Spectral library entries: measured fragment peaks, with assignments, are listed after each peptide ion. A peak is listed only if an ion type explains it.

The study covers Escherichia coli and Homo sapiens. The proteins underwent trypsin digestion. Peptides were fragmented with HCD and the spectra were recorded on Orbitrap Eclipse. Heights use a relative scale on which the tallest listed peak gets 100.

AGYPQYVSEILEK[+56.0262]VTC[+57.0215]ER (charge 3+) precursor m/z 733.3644
136.076(57) [Imm-Y]
175.119(25) [y1]
389.182(21) [b4]
424.718(13) [y6^2+]
427.256(15) [internal LEK[+56.0262]]
464.193(27) [y3]
488.251(17) [internal PQYV]
565.240(91) [y4]
602.326(100) [y9^2+]
664.309(71) [y5]
779.374(19) [b7]
848.429(55) [y6]
977.471(63) [y7]
995.451(13) [b9]
1090.555(24) [y8]
1108.531(12) [b10]
1419.711(10) [y11]
Confidence in the match: 0.90

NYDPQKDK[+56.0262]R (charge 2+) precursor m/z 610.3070
136.075(11) [Imm-Y]
175.119(30) [y1]
226.118(7) [internal PQ]
250.119(46) [a2]
257.161(8) [internal QK]
261.088(16) [b2-17]
278.113(33) [b2]
279.097(6) [internal YD]
359.240(60) [y2]
376.114(7) [b3-17]
393.141(14) [b3]
414.240(82) [y6^2+]
469.241(8) [internal DPQK]
471.754(17) [y7^2+]
474.267(14) [y3]
553.286(12) [y8^2+]
601.793(18) [precursor-17^2+]
602.364(13) [y4]
730.420(8) [y5]
827.471(100) [y6]
861.373(14) [b7]
942.500(27) [y7]
Confidence in the match: 0.90

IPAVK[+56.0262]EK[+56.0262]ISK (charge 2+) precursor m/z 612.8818
86.096(14) [Imm-L/I]
102.055(3) [Imm-E]
129.102(12) [y1-18]
130.086(3) [y1-17]
141.102(6) [internal PA-28]
147.113(9) [y1]
169.097(12) [internal PA]
183.149(9) [a2]
201.123(3) [internal IS]
211.144(9) [b2]
216.134(3) [y2-18]
234.145(10) [y2]
268.166(6) [internal PAV]
282.181(8) [b3]
314.171(3) [internal K[+56.0262]E]
347.229(3) [y3]
427.255(8) [internal EK[+56.0262]I]
452.287(5) [internal PAVK[+56.0262]]
472.295(4) [y7^2+]
498.292(3) [internal K[+56.0262]EK[+56.0262]]
531.350(5) [y4]
547.334(4) [y9-18^2+]
556.340(100) [y9^2+]
581.331(3) [internal PAVK[+56.0262]E]
660.392(10) [y5]
765.449(6) [internal PAVK[+56.0262]EK[+56.0262]]
844.512(21) [y6]
878.533(6) [b7]
943.580(18) [y7]
1014.617(28) [y8]
1111.668(10) [y9]
Confidence in the match: 0.90